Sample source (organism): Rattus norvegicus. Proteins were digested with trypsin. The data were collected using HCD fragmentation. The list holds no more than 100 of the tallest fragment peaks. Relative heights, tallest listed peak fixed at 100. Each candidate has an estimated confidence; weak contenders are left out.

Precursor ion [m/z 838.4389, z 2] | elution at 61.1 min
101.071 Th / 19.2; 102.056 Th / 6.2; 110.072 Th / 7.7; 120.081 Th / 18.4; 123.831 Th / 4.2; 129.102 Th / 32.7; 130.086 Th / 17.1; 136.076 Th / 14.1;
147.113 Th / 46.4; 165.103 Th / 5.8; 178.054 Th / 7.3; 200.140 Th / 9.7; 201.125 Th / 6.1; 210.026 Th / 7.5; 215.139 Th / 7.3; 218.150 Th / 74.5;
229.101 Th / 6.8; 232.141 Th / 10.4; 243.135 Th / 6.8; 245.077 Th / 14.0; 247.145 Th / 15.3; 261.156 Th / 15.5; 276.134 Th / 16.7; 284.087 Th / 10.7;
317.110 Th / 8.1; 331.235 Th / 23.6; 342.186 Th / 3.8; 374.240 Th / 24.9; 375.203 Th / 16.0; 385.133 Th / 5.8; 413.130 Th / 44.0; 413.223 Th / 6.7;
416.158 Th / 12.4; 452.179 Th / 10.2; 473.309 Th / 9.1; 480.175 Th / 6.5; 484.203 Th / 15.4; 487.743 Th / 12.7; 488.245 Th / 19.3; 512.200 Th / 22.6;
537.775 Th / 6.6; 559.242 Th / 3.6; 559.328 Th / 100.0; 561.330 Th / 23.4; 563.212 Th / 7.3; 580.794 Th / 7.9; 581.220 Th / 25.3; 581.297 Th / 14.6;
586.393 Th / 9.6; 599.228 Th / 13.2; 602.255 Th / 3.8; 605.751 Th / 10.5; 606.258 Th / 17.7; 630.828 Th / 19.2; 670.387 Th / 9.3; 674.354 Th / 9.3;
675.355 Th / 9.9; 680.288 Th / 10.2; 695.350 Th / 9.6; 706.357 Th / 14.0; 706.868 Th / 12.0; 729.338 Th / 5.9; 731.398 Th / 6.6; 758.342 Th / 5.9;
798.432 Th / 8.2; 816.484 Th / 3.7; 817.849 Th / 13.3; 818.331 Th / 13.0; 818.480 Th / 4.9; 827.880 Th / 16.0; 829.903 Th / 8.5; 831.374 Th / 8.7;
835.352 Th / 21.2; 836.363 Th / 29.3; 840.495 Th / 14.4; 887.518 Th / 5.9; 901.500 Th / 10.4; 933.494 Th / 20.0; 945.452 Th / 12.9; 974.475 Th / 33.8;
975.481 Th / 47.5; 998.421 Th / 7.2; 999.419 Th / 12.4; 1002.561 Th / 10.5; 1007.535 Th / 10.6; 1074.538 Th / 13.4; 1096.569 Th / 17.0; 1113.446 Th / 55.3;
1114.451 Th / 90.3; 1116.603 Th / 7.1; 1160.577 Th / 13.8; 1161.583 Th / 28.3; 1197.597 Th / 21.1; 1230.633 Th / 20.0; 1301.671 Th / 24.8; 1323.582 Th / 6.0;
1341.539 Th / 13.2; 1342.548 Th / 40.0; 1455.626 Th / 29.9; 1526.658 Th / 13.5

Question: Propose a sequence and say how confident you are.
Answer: VFQANNDATELVLNK
Chance of being right: 99%

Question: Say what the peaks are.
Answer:
| m/z | ion |
|---|---|
| 101.07 | imm(Q) |
| 102.06 | imm(E) |
| 120.08 | imm(F) |
| 129.10 | y1-H2O |
| 130.09 | y1-NH3 |
| 147.11 | y1 |
| 247.15 | b2 |
| 261.16 | y2 |
| 374.24 | y3 |
| 375.20 | b3 |
| 473.31 | y4 |
| 586.39 | y5 |
| 706.36 | y13-H2O 2+ |
| 816.48 | y7 |
| 887.52 | y8 |
| 1230.63 | y11 |
| 1301.67 | y12 |

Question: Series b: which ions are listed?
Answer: b2 and b3.

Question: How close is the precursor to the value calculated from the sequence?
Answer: Taking 838.4361 as the calculated m/z, the error equals +3.3 ppm.

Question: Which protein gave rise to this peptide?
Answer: Neuropilin-2 (Nrp2, O35276), residues 383 to 397.

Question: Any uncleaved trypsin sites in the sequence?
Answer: It has none.